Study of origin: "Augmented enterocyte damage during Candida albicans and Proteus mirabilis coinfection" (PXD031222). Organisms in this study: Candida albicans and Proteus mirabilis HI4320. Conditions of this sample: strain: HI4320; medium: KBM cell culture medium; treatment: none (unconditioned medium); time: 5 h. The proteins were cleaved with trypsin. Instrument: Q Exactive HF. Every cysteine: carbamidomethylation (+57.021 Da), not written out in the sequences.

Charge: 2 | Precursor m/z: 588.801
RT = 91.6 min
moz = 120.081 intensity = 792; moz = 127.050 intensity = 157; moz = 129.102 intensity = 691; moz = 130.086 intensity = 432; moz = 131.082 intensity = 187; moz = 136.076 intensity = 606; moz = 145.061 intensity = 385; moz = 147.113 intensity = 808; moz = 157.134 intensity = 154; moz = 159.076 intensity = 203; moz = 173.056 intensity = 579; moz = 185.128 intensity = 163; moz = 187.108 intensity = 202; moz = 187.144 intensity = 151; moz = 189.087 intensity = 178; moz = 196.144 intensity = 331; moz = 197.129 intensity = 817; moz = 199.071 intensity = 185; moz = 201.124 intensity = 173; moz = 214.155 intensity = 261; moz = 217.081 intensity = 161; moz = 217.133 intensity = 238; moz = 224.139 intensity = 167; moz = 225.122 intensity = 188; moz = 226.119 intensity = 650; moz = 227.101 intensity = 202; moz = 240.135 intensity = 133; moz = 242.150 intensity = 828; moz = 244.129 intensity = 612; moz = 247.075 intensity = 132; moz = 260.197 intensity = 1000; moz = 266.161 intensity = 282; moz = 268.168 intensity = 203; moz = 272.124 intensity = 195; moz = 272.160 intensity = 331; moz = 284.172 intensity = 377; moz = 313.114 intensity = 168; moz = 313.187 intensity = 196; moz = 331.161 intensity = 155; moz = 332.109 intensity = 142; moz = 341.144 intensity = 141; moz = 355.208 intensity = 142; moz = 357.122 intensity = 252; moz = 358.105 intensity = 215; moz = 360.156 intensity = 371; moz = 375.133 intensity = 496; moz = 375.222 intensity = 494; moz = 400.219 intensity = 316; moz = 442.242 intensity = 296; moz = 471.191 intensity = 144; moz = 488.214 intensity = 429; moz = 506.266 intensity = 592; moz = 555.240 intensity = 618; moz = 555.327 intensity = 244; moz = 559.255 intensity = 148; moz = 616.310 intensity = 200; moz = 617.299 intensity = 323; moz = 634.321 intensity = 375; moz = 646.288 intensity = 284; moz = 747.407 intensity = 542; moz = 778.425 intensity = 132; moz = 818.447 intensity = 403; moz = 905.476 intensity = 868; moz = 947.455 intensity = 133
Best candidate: N[Deamidated]GVSALQMDIK - firm
Modified residues: deamidation on N1; Formula: C49H85N13O18S; Explained intensity: 49%; Bond coverage: 9 of 10; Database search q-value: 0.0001; Source protein: Polyribonucleotide nucleotidyltransferase (pnp, B4F2C3); Species: Proteus mirabilis
Annotation:
moz = 120.081 intensity = 792 ann = ?; moz = 127.050 intensity = 157 ann = ?; moz = 129.102 intensity = 691 ann = y1-H2O; moz = 130.086 intensity = 432 ann = y1-NH3; moz = 131.082 intensity = 187 ann = ?; moz = 136.076 intensity = 606 ann = ?; moz = 145.061 intensity = 385 ann = a2; moz = 147.113 intensity = 808 ann = y1; moz = 157.134 intensity = 154 ann = ?; moz = 159.076 intensity = 203 ann = ?; moz = 173.056 intensity = 579 ann = b2; moz = 185.128 intensity = 163 ann = ?; moz = 187.108 intensity = 202 ann = ?; moz = 187.144 intensity = 151 ann = ?; moz = 189.087 intensity = 178 ann = ?; moz = 196.144 intensity = 331 ann = ?; moz = 197.129 intensity = 817 ann = ?; moz = 199.071 intensity = 185 ann = ?; moz = 201.124 intensity = 173 ann = ?; moz = 214.155 intensity = 261 ann = ?; moz = 217.081 intensity = 161 ann = ?; moz = 217.133 intensity = 238 ann = ?; moz = 224.139 intensity = 167 ann = ?; moz = 225.122 intensity = 188 ann = ?; moz = 226.119 intensity = 650 ann = ?; moz = 227.101 intensity = 202 ann = ?; moz = 240.135 intensity = 133 ann = ?; moz = 242.150 intensity = 828 ann = ?; moz = 244.129 intensity = 612 ann = a3; moz = 247.075 intensity = 132 ann = ?; moz = 260.197 intensity = 1000 ann = y2; moz = 266.161 intensity = 282 ann = ?; moz = 268.168 intensity = 203 ann = ?; moz = 272.124 intensity = 195 ann = b3; moz = 272.160 intensity = 331 ann = internal SAL; moz = 284.172 intensity = 377 ann = ?; moz = 313.114 intensity = 168 ann = ?; moz = 313.187 intensity = 196 ann = internal ALQ; moz = 331.161 intensity = 155 ann = ?; moz = 332.109 intensity = 142 ann = ?; moz = 341.144 intensity = 141 ann = b4-H2O; moz = 355.208 intensity = 142 ann = ?; moz = 357.122 intensity = 252 ann = ?; moz = 358.105 intensity = 215 ann = ?; moz = 360.156 intensity = 371 ann = internal MDI; moz = 375.133 intensity = 496 ann = internal QMD; moz = 375.222 intensity = 494 ann = y3; moz = 400.219 intensity = 316 ann = internal SALQ; moz = 442.242 intensity = 296 ann = ?; moz = 471.191 intensity = 144 ann = ?; moz = 488.214 intensity = 429 ann = internal LQMD; moz = 506.266 intensity = 592 ann = y4; moz = 555.240 intensity = 618 ann = ?; moz = 555.327 intensity = 244 ann = ?; moz = 559.255 intensity = 148 ann = ?; moz = 616.310 intensity = 200 ann = y5-H2O; moz = 617.299 intensity = 323 ann = y5-NH3; moz = 634.321 intensity = 375 ann = y5; moz = 646.288 intensity = 284 ann = ?; moz = 747.407 intensity = 542 ann = y6; moz = 778.425 intensity = 132 ann = ?; moz = 818.447 intensity = 403 ann = y7; moz = 905.476 intensity = 868 ann = y8; moz = 947.455 intensity = 133 ann = ?